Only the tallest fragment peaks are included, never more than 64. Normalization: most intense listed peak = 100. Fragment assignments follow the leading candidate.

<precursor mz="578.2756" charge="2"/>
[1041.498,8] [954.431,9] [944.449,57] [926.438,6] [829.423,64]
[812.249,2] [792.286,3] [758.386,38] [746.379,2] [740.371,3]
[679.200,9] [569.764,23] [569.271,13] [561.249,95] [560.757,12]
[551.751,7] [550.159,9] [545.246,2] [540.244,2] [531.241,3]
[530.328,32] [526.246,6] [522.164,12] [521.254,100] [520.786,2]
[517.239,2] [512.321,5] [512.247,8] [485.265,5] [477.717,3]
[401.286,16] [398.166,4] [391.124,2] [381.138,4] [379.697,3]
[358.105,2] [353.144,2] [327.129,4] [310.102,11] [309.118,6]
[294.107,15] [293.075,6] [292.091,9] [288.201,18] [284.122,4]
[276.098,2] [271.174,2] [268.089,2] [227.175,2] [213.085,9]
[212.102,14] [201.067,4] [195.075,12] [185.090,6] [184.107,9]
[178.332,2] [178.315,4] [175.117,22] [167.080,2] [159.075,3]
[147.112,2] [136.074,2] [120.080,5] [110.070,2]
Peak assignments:
175.12: y1 +R
288.20: y2 +L
401.29: y3 +L
530.33: y4 +E
758.39: y5 +C[+125.0477]
379.70: y5^2
829.42: y6 +A
944.45: y7 +D
1041.50: y8 +P
521.25: y8^2
212.10: b2 +NP
327.13: b3 +D
398.17: b4 +A
271.17: y2-17
512.32: y4-18
740.37: y5-18
926.44: y7-18
512.25: y8-18^2
195.08: b2-17
309.12: b3-18
310.10: b3-17
381.14: b4-17
184.11: a2
569.27: p-18^2
569.76: p-17^2
185.09: internal PD-28
213.09: internal PD
227.18: internal LL
284.12: internal PDA
358.11: internal C[+125.0477]E
ID: NPDAC[+125.0477]ELLR, probability 99%
PTMs: N-ethylmaleimide on C5; Share of listed intensity explained: 67%; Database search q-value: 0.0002; Residues whose order the peaks leave open: none

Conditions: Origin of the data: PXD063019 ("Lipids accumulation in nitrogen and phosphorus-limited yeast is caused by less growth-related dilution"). The study covers Yarrowia lipolytica and Rhodotorula toruloides. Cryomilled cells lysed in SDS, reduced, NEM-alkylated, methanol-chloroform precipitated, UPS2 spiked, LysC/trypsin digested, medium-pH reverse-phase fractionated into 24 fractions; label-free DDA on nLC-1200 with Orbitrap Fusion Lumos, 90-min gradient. Sample conditions: strain: IFO0880; material: cells; method: label-free data-dependent acquisition, Orbitrap Fusion Lumos. The sample was digested using trypsin. Fragmentation = HCD.